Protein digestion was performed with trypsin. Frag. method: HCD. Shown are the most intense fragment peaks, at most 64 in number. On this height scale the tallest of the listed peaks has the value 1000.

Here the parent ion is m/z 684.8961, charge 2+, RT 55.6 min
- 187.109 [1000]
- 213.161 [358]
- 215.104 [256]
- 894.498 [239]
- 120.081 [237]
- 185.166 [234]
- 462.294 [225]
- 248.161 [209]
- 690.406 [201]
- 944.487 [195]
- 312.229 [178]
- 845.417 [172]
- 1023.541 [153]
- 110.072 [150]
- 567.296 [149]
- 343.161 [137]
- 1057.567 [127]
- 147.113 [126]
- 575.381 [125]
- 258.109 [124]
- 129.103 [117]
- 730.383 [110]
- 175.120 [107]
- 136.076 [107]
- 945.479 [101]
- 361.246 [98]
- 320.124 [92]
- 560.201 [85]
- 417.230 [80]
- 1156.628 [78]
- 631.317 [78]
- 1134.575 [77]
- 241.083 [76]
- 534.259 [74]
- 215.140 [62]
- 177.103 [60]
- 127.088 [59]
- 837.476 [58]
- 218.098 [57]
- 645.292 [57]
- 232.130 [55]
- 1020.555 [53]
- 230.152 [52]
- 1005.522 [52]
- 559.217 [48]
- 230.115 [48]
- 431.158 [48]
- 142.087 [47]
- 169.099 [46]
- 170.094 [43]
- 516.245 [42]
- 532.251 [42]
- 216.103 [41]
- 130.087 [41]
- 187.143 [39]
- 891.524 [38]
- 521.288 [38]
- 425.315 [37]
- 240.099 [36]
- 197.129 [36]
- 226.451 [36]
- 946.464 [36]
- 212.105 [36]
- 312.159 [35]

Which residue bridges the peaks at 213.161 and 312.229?
Between the peaks lies a gap of 99.068, matching valine (V), for which the residue mass is 99.068.

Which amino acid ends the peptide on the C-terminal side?
R = arginine.

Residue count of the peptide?
12 residues long.

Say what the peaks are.
ion	m/z
y1	175.120
y4	532.251
y5	631.317
y6	730.383
y7	845.417
y8	944.487
y9	1057.567
y10	1156.628
b2	213.161
b3	312.229
b4	425.315
a2	185.166
int VDQ	343.161

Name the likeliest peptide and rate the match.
{"LVVIVDVVDQNR": "confident, 99%"}

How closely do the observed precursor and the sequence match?
From the calculated m/z, 684.8959, an error of +0.3 ppm follows.